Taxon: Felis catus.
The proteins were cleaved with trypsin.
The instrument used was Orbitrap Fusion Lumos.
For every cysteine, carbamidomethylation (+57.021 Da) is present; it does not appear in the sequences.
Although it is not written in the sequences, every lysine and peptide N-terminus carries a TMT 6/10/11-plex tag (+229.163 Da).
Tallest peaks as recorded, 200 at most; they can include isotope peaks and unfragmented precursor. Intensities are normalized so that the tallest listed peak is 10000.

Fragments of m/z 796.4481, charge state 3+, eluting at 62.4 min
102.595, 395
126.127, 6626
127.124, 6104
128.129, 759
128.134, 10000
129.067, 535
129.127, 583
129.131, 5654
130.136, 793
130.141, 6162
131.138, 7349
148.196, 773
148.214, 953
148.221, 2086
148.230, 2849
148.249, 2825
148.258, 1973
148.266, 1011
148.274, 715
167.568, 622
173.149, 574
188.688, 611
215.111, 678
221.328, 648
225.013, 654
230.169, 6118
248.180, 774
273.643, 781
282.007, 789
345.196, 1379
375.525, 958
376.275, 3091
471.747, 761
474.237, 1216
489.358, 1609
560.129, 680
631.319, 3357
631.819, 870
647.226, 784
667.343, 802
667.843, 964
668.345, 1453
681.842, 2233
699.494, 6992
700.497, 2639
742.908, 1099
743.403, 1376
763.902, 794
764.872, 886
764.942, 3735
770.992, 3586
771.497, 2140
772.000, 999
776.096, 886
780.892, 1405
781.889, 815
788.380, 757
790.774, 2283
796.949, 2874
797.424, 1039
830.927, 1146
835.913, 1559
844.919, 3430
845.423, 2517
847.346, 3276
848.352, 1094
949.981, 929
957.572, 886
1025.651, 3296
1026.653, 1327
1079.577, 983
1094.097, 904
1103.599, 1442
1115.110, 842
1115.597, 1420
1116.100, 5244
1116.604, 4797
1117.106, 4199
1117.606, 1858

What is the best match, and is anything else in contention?
DEEEDGKTPTQPLLK
Assignment confidence: 0.99

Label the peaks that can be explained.
126.13 is reporter | 127.12 is reporter | 128.13 is reporter | 128.13 is reporter | 129.13 is reporter | 129.13 is reporter | 130.14 is reporter | 130.14 is reporter | 131.14 is reporter | 230.17 is cleaved tag | 345.20 is b1 | 376.28 is y1 | 474.24 is b2 | 489.36 is y2 | 631.32 is b7++ | 631.82 is b7++ 13C | 681.84 is b8++ | 699.49 is y4 | 700.50 is y4 13C | 770.99 is y10++ | 771.50 is y10++ 13C | 772.00 is y10++ 13C2 | 780.89 is b10++ | 790.77 is parent-NH3+++ | 835.91 is b11-H2O++ | 844.92 is b11++ | 845.42 is b11++ 13C | 847.35 is b5 | 848.35 is b5 13C | 949.98 is b13++ | 1025.65 is y7 | 1026.65 is y7 13C

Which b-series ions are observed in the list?
b1, b2, b5, b7, b8, b10, b11 and b13.

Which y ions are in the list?
y1, y2, y4, y7 and y10.